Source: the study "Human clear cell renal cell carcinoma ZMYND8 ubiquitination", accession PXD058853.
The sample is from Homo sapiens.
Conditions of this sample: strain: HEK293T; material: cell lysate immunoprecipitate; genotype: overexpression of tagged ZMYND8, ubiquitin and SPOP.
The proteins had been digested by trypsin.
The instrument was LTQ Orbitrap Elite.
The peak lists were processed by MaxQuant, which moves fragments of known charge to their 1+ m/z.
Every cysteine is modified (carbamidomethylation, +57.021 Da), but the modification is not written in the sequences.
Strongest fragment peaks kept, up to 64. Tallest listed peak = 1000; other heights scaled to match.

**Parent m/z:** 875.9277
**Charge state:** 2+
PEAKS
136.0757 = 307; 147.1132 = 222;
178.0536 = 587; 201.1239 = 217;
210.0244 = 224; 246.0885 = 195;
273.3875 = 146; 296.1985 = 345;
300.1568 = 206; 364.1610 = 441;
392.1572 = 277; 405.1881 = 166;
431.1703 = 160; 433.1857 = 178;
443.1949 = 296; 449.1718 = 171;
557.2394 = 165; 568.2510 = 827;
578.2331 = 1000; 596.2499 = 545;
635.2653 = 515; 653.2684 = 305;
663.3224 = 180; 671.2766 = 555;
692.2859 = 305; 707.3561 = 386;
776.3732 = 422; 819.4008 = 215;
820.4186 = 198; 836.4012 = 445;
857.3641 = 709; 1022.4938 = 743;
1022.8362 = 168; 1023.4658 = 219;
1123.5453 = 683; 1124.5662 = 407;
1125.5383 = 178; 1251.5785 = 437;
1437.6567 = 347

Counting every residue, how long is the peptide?
The peptide is 16 residues long.

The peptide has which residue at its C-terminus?
K (lysine).

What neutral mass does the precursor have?
1749.841 Da, i.e. (m/z − 1.00728) × 2.

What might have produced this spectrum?
LSLGEQTWESEGSSIK
ID confidence: 0.99

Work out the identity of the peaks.
1022.4938 -> y9; 1123.5453 -> y10; 836.4012 -> y8; 1251.5785 -> y11; 707.3561 -> y7; 1437.6567 -> y13; 296.1985 -> b3-H2O; 147.1132 -> y1; 201.1239 -> b2; 819.4008 -> y15^2; 300.1568 -> int. LGE